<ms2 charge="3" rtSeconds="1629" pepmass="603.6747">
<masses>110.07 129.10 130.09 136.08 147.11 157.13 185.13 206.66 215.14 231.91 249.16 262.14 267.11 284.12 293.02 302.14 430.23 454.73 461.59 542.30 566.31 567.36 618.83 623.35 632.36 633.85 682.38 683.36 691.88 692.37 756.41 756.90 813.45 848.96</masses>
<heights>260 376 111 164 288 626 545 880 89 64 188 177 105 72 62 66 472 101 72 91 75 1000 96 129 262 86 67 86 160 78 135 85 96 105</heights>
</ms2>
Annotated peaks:
157.13 → a2+
185.13 → b2+
430.23 → y4+
129.10 → y1-H2O+
147.11 → y1+
110.07 → imm. H
262.14 → y2+
691.88 → y12++
756.41 → y13++
623.35 → y11++
130.09 → y1-NH3+
267.11 → int EH
542.30 → y14+++
683.36 → y12-NH3++
633.85 → b11++
284.12 → int PAD
First choice: LALEHAERFAKLPADK [confident, 99%]
Modifications: none | Chemical formula: C82H133N23O23 | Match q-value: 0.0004 | Protein match: DNA-directed RNA polymerase subunit Rpo4 (rpo4, Q8U216) | Location: 43-58 | Stretches of unproven order: L1-A2, A6-K11, P13-A14

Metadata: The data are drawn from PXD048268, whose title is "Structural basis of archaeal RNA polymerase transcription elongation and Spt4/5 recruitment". The analysed material came from Pyrococcus furiosus. Conditions of this sample: material: His-tag affinity eluate from cell lysate; genotype: His-tagged rpoD (RNA polymerase subunit D); treatment: pulldown bait: His-tagged RNA polymerase; time: 12 hours growth; medium: half-strength SME with yeast extract, peptone, pyruvate; setting: 95 °C, anaerobic. Peptides were generated by digestion with trypsin. Mass spectrometer used: Q Exactive HF.